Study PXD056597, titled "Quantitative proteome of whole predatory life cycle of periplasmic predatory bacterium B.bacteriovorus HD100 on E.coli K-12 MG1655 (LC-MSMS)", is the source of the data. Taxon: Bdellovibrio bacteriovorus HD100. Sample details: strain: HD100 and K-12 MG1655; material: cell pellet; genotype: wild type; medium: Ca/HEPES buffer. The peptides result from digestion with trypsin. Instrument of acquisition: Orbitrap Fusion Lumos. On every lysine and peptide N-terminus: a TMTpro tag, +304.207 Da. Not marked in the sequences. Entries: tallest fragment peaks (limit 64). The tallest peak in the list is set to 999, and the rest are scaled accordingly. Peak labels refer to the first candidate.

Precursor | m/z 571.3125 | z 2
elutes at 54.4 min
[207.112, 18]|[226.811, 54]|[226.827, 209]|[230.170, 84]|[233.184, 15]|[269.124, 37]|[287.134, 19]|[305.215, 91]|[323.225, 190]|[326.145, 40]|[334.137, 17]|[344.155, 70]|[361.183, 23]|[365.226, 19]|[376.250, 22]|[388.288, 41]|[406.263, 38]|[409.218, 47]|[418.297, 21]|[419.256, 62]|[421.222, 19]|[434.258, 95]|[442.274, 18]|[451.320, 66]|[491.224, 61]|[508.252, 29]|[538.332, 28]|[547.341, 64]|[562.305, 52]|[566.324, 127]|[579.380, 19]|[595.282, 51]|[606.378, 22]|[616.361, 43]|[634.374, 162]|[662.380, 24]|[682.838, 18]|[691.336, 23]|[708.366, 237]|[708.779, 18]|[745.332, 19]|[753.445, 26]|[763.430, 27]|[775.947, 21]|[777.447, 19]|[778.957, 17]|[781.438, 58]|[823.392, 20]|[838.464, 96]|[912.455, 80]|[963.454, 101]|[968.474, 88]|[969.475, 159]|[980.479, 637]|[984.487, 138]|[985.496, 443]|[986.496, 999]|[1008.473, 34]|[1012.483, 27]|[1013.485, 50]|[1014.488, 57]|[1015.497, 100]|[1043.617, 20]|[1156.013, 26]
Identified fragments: y3 +GER 361.183, y4 +F 508.252, y5 +S 595.282, y6 +L 708.366, b1 +E 434.258, b2 +L 547.341, b3 +S 634.374, b4 +F 781.438, b5 +G 838.464, y2-NH3 287.134, y3-NH3 344.155, y4-NH3 491.224, y6-NH3 691.336, b3-H2O 616.361, b4-H2O 763.430, a1 406.263, a3 606.378, a4 753.445, prec-H2O 2+ 562.305, int(FGE) 334.137, tag ion 305.215
Likeliest peptide: ELSFGER
Posterior probability: 0.98
Mods: only the fixed ones; Chemical formula: C44[13C]7H81N11[15N]2O16; Precursor mass error: +0.4 ppm; Explained intensity: 23%; Backbone bonds with an ion: 5 of 6; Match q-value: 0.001; Protein match: Putative CarD-like transcriptional regulator (Bd2320, Q6MKR5); Protein's organism: Bdellovibrio bacteriovorus; Measured neutral mass: 1140.610 Da